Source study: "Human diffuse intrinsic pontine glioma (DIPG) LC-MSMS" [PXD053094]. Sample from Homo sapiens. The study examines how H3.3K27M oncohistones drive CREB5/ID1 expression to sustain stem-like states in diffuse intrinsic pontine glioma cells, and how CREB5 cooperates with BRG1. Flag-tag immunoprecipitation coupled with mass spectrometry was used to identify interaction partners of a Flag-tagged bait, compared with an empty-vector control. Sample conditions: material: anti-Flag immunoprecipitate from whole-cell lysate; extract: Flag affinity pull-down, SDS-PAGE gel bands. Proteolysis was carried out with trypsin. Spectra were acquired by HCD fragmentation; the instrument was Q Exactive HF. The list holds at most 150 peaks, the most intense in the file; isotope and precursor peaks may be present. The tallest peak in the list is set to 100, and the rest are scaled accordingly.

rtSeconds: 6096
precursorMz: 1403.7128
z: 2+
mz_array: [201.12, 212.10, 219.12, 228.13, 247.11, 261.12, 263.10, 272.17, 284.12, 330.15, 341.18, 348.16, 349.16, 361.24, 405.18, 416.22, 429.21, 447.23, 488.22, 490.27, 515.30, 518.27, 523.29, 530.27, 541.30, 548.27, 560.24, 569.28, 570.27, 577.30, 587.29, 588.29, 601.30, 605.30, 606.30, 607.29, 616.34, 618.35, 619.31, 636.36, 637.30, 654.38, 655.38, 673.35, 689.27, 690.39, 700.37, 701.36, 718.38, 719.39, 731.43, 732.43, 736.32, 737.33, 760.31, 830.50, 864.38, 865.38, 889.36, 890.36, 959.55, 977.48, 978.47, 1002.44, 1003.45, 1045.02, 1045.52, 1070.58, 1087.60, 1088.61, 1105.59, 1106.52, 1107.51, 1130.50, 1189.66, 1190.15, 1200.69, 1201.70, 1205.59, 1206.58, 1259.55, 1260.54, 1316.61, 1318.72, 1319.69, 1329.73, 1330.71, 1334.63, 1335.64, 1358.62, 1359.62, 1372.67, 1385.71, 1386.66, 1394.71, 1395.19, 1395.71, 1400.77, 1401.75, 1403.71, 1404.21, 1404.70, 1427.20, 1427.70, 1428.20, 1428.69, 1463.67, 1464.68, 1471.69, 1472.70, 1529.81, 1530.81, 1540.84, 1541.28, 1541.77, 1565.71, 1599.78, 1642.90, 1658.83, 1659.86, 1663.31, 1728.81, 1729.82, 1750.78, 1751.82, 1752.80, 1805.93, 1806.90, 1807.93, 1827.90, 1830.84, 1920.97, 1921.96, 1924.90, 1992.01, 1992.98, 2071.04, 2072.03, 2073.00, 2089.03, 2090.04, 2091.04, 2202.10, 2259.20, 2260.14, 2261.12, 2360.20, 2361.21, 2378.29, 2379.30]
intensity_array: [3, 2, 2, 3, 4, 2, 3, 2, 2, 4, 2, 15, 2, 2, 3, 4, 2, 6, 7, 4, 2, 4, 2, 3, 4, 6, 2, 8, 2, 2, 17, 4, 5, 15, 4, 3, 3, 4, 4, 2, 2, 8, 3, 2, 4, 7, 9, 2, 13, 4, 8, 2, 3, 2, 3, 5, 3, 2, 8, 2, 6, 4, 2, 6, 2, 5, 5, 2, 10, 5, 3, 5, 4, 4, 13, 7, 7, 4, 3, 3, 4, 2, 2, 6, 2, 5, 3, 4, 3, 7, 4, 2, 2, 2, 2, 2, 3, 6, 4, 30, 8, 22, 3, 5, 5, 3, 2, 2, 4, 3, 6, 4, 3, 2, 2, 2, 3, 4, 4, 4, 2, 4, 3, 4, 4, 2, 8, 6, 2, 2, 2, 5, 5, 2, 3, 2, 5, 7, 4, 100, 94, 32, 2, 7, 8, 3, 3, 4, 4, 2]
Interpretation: SLM[+15.9949]VTGIPADFEEAEIQEVLQETLK (firm)
PTMs: oxidation on M3
Share of listed intensity explained: 62%
Cleavages seen: 20 of 24
From protein: Paraneoplastic antigen Ma2 (PNMA2, Q9UL42)
Protein positions: 20-44
Taxon: Homo sapiens
Fragment annotation: [(201.12, "b2"), (219.12, "int M[+15.9949]V-CO"), (247.11, "int M[+15.9949]V"), (263.10, "int DF"), (284.12, "int PAD"), (330.15, "b3-H2O"), (348.16, "b3"), (349.16, "b3 13C"), (361.24, "y3"), (405.18, "int M[+15.9949]VTG"), (429.21, "b4-H2O"), (447.23, "b4"), (530.27, "b5-H2O"), (541.30, "b6-CH4SO"), (548.27, "b5"), (560.24, "int PADFE"), (577.30, "a6"), (587.29, "b6-H2O"), (588.29, "b6-H2O 13C"), (605.30, "b6"), (606.30, "b6 13C"), (618.35, "y5"), (654.38, "b7-CH4SO"), (690.39, "a7"), (700.37, "b7-H2O"), (718.38, "b7"), (719.39, "b7 13C"), (731.43, "y6"), (732.43, "y6 13C"), (830.50, "y7"), (959.55, "y8"), (1045.02, "y18^2"), (1045.52, "y18^2 13C"), (1070.58, "y9-NH3"), (1087.60, "y9"), (1088.61, "y9 13C"), (1200.69, "y10"), (1201.70, "y10 13C"), (1329.73, "y11"), (1394.71, "precursor-H2O^2"), (1400.77, "y12"), (1403.71, "precursor^2"), (1404.21, "precursor^2 13C"), (1529.81, "y13"), (1530.81, "y13 13C"), (1658.83, "y14"), (1805.93, "y15"), (1830.84, "b17-NH3"), (1920.97, "y16"), (1921.96, "y16 13C"), (1992.01, "y17"), (2071.04, "y18-H2O"), (2072.03, "y18-H2O 13C"), (2089.03, "y18"), (2090.04, "y18 13C"), (2091.04, "y18 13C2"), (2202.10, "y19"), (2360.20, "y21"), (2361.21, "y21 13C")]